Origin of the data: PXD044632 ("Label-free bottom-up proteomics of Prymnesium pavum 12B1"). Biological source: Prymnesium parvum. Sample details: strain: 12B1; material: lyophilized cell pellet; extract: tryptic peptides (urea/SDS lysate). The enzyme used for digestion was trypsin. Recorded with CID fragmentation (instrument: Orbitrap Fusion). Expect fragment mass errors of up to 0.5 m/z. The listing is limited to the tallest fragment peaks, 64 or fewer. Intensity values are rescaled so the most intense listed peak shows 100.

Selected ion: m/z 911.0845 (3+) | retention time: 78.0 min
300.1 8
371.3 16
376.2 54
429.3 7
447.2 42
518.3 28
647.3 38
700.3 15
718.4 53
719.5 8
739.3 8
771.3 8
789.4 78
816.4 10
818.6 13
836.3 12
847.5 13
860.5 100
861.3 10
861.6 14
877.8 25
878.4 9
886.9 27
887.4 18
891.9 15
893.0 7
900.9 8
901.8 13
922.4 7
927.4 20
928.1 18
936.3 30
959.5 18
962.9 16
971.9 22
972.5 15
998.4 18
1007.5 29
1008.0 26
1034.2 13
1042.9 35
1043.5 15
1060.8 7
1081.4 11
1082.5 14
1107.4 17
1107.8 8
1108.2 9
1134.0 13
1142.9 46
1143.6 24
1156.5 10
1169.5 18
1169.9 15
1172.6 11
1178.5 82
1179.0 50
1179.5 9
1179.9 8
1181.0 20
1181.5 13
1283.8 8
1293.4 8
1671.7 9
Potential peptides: {"AEVAPLEDRDDEDSETVAAAEAATQK": 0.99}
Monoisotopic mass: 2730.2468 Da
Bonds covered: 13 of 25
Protein: Lon N-terminal domain-containing protein (AB1Y20_001811, A0AB34KEL4)
Protein positions: 176-201
Species: Prymnesium parvum
Order not shown by the fragments: A1-V3, P5-D10, D11-E15, T24-Q25
Labelled peaks: y9 860.5, b23²⁺ 1178.5, y8 789.4, y3 376.2, y7 718.4, b22²⁺ 1142.9, y4 447.2, y6 647.3, b20²⁺ 1042.9, b17²⁺ 936.3, b19²⁺ 1007.5, y5 518.3, b16²⁺ 886.9, b18²⁺ 971.9, b17-H2O²⁺ 927.4, y22²⁺ 1181.0, y10 959.5, b23-H2O²⁺ 1169.5, b19-H2O²⁺ 998.4, b21²⁺ 1107.4, b4 371.3, b18-H2O²⁺ 962.9, y7-H2O 700.3, y16²⁺ 818.6, b20-H2O²⁺ 1034.2, b22-H2O²⁺ 1134.0, b15²⁺ 836.3, b15 1671.7, b25²⁺ 1293.4, b3 300.1, y4-H2O 429.3